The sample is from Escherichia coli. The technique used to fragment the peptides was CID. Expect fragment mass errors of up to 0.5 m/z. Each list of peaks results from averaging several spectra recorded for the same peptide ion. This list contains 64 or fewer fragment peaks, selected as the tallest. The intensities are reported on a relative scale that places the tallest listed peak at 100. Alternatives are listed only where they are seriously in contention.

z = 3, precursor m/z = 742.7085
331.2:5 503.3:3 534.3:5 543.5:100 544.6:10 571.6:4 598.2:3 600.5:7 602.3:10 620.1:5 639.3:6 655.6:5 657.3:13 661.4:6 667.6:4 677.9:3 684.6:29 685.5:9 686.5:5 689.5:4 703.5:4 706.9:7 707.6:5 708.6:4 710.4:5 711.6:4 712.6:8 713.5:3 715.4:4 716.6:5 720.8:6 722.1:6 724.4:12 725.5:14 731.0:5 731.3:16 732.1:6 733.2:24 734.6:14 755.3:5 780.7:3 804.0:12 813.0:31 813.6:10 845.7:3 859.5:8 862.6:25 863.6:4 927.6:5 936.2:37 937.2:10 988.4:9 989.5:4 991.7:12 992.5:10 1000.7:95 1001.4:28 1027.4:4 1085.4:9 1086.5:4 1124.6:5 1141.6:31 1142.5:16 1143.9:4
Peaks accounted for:
y3: 331.2
y6: 657.3
y9: 988.4
y10: 1085.4
y10++: 543.5
y13++: 684.6
y15++: 813.0
y16++: 862.6
y17++: 936.2
y18++: 1000.7
b4: 503.3
b5: 602.3
b6: 731.3
b7: 859.5
b10: 1141.6
y6-H2O: 639.3
y15-H2O++: 804.0
b10-NH3: 1124.6
y9 iso1: 989.5
y10 iso1: 1086.5
b10 iso1: 1142.5
Ranked matches:
  IIEFVEKPANPPSM[Oxidation]PNDPSK, probability 0.99
Elemental formula: C99H156N24O32S
Backbone bonds with an ion: 10 of 19
Protein match: Glucose-1-phosphate adenylyltransferase (glgC, P0A6V1)
Order taken from the database: P8-N10, P12-M14, P15-D17, P18-K20